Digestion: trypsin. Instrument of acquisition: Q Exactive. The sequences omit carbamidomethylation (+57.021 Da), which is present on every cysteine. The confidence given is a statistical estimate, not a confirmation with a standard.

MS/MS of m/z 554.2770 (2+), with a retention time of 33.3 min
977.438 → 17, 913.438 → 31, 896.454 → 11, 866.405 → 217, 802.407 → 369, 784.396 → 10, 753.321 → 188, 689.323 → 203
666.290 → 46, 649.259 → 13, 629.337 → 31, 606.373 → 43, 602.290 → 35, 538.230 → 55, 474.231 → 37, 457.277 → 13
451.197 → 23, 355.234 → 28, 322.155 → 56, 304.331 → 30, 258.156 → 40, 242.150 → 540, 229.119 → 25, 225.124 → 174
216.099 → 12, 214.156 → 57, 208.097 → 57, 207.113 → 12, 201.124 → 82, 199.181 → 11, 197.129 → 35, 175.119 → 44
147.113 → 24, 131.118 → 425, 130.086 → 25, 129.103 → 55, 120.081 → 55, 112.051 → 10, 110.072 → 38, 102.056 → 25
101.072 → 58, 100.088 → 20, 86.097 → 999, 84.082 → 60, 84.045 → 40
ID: LQLSQSEM[Oxidation]R
Conf.: secure
Competing matches: n/a
Elemental formula: C44H78N14O17S; Bond coverage: 7 of 8; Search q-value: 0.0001; Precursor neutral mass: 1106.539 Da; Residues the ladder does not order: L1-Q2
Fragment assignments:
m/z 175.119: y(1)
m/z 322.155: y(2)
m/z 451.197: y(3)
m/z 538.230: y(4)
m/z 666.290: y(5)
m/z 753.321: y(6)
m/z 866.405: y(7)
m/z 242.150: b(2)
m/z 355.234: b(3)
m/z 258.156: y(2)-CH4SO
m/z 474.231: y(4)-CH4SO
m/z 602.290: y(5)-CH4SO
m/z 649.259: y(5)-NH3
m/z 689.323: y(6)-CH4SO
m/z 802.407: y(7)-CH4SO
m/z 977.438: y(8)-NH3
m/z 225.124: b(2)-NH3
m/z 214.156: a(2)
m/z 201.124: int. LS
m/z 216.099: int. SQ
m/z 84.045: immonium E-H2O
m/z 86.097: immonium L/I
m/z 101.072: immonium Q
m/z 102.056: immonium E